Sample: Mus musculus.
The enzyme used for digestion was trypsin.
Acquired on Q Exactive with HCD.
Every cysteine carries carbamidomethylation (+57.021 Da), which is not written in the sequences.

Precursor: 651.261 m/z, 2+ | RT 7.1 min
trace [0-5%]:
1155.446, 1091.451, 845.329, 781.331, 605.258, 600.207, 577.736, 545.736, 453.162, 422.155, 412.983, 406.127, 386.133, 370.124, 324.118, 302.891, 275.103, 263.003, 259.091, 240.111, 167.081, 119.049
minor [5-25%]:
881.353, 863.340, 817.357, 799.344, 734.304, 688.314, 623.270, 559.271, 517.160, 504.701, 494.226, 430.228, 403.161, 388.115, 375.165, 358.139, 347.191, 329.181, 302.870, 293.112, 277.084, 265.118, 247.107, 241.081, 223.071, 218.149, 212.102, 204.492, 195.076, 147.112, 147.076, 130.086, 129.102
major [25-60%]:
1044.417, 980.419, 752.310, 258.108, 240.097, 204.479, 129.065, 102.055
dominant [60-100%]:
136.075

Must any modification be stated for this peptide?
Yes, it bears oxidation on M7.

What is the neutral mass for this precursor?
1300.507 Da, found by subtracting 1.00728 from the m/z and multiplying the difference by 2.

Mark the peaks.
y(1)+ +K (147.112) | y(2)+ +A (218.149) | y(3)+ +E (347.191) | y(4)+ +M(+15.99) (494.226) | y(5)+ +E (623.270) | y(6)+ +E (752.310) | y(7)+ +E (881.353) | y(8)+ +Y (1044.417) | b(2)+ +EQ (258.108) | y(1)-H2O+ (129.102) | y(1)-NH3+ (130.086) | y(3)-H2O+ (329.181) | y(4)-CH4SO+ (430.228) | y(5)-CH4SO+ (559.271) | y(5)-H2O+ (605.258) | y(6)-CH4SO+ (688.314) | y(6)-H2O+ (734.304) | y(7)-CH4SO+ (817.357) | y(7)-H2O+ (863.340) | y(8)-CH4SO+ (980.419) | y(9)-NH3+ (1155.446) | y(9)-H2O++ (577.736) | b(2)-H2O+ (240.097) | b(2)-NH3+ (241.081) | b(3)-H2O+ (403.161) | a(1)+ (102.055) | internal EE (259.091) | internal YE-CO (265.118) | internal YE-H2O (275.103) | internal EM(+15.99) (277.084) | internal YE (293.112) | internal EEM(+15.99)-H2O (388.115) | internal EEM(+15.99) (406.127) | internal YEE (422.155) | immonium Y (136.075)

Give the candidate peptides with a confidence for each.
1. EQYEEEM(+15.99)EAK: 99%

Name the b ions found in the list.
b2.

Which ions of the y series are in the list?
y1, y2, y3, y4, y5, y6, y7 and y8.

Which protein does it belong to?
Myosin-6 (Myh6, Q02566), residues 1347 to 1356.

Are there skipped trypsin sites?
No.